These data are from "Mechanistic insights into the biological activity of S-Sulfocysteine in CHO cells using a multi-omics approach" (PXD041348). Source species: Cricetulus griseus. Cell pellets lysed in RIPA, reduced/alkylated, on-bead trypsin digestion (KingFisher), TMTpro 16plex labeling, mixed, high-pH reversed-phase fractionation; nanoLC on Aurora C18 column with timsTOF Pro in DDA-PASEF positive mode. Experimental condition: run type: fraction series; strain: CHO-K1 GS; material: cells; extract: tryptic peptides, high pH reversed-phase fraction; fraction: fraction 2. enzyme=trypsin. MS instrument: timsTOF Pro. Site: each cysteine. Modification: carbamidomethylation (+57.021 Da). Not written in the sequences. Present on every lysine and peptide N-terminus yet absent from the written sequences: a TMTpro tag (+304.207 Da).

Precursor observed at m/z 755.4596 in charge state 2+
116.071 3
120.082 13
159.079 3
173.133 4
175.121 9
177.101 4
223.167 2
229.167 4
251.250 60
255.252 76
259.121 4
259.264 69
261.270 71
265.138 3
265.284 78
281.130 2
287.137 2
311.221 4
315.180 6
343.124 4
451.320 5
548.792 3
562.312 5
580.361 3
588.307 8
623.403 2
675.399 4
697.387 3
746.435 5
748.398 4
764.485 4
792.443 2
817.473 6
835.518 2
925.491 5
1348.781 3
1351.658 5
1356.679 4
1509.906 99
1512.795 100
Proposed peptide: QELAALEK
How sure: 80%
Runners-up: something else, 20%
Observed mass: 1508.905 Da
Explained peaks:
y1	451.320
b2	562.312
y2	580.361
b3	675.399
b4	746.435
y4	764.485
b5	817.473
y5	835.518
precursor	1509.906